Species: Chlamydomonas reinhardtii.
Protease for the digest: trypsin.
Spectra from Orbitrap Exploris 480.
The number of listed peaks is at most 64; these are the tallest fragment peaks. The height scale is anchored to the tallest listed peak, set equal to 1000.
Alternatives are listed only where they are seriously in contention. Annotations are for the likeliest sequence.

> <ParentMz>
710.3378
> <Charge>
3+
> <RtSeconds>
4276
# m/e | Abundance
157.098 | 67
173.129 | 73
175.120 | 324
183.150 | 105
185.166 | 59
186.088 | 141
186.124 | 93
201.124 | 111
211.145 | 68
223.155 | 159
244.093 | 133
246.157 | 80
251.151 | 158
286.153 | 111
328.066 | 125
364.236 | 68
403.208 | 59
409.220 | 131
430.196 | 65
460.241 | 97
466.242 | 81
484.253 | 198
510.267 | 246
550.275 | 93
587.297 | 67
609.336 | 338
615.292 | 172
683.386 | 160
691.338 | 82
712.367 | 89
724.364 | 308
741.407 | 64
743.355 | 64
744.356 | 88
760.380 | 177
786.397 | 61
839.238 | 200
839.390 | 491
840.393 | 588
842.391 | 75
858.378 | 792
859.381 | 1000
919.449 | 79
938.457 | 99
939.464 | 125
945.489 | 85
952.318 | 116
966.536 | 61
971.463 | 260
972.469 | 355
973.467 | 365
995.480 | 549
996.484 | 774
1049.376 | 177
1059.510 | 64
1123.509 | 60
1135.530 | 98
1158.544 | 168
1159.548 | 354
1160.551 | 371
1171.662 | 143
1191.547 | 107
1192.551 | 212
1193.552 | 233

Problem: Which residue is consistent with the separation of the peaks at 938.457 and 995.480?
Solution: Observed difference: 57.023. Matching residue: glycine (G). Residue mass: 57.021.

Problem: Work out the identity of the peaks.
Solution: 175.120 -> y1 | 246.157 -> y2 | 409.220 -> y3 | 510.267 -> y4 | 609.336 -> y5 | 724.364 -> y6 | 839.390 -> y7 | 938.457 -> y8 | 995.480 -> y9 | 1158.544 -> y10 | 286.153 -> b2 | 484.253 -> b4 | 615.292 -> b5 | 743.355 -> b6 | 858.378 -> b7 | 971.463 -> b8 | 1191.547 -> b10 | 466.242 -> b4-H2O | 587.297 -> a5

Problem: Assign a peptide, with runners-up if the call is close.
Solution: REPTMQDLYGVDDVTYAR
How sure: 99%

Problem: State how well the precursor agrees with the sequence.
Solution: The theoretical value, m/z 710.3371, yields a relative error of +1.0 ppm.

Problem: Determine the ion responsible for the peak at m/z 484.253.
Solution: It is b4 at m/z 484.253: the first 4 residues (REPT), charge 1+.

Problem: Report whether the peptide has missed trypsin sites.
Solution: 1, C-terminal to R1.

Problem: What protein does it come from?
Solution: Lhc-like protein Lhl4 (Lhl4, Q5W9T0), residues 220 to 237.